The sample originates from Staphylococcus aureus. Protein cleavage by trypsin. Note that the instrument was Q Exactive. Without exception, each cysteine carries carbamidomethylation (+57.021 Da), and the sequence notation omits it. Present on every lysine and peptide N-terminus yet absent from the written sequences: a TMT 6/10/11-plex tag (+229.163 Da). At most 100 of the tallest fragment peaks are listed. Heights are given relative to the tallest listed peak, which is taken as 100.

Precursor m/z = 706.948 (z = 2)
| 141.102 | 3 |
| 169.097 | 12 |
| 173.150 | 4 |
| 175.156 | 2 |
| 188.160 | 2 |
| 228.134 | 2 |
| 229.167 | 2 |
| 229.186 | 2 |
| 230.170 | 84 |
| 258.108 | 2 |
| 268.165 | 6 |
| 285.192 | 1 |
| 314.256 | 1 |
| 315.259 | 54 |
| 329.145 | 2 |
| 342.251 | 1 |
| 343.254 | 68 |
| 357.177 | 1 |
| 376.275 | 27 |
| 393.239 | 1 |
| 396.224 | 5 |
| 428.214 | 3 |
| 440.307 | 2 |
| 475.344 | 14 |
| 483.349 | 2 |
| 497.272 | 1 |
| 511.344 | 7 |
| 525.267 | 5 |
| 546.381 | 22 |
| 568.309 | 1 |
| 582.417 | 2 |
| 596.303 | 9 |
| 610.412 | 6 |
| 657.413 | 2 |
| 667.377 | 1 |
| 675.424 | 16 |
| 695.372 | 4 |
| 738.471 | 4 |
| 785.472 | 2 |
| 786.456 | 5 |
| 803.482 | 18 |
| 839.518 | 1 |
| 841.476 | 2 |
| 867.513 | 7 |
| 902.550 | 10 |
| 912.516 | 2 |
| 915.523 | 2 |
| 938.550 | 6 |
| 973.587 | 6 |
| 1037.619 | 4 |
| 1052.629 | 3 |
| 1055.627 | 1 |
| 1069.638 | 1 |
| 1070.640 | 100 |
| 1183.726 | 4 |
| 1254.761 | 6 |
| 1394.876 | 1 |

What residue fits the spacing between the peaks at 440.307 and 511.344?
Subtraction gives 71.037, which matches the residue mass of alanine (A) (71.037).

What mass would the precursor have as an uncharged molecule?
In daltons, 1411.881, from (m/z − 1.00728) × 2.

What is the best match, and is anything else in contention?
IPAVQEAVK
Match confidence: almost certain, 99%

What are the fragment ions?
376.28 -> y1, 475.34 -> y2, 546.38 -> y3, 675.42 -> y4, 803.48 -> y5, 902.55 -> y6, 973.59 -> y7, 1070.64 -> y8, 343.25 -> b1, 440.31 -> b2, 511.34 -> b3, 610.41 -> b4, 738.47 -> b5, 867.51 -> b6, 938.55 -> b7, 1037.62 -> b8, 657.41 -> y4-H2O, 785.47 -> y5-H2O, 786.46 -> y5-NH3, 393.24 -> y5-H2O²⁺, 1052.63 -> y8-H2O, 315.26 -> a1, 483.35 -> a3, 582.42 -> a4, 839.52 -> a6, 141.10 -> PA-CO internal, 169.10 -> PA internal, 228.13 -> VQ internal, 258.11 -> QE internal, 268.17 -> PAV internal, 329.15 -> QEA internal, 357.18 -> VQE internal, 396.22 -> PAVQ internal, 428.21 -> AVQE internal, 525.27 -> PAVQE internal, 596.30 -> PAVQEA internal, 230.17 -> whole tag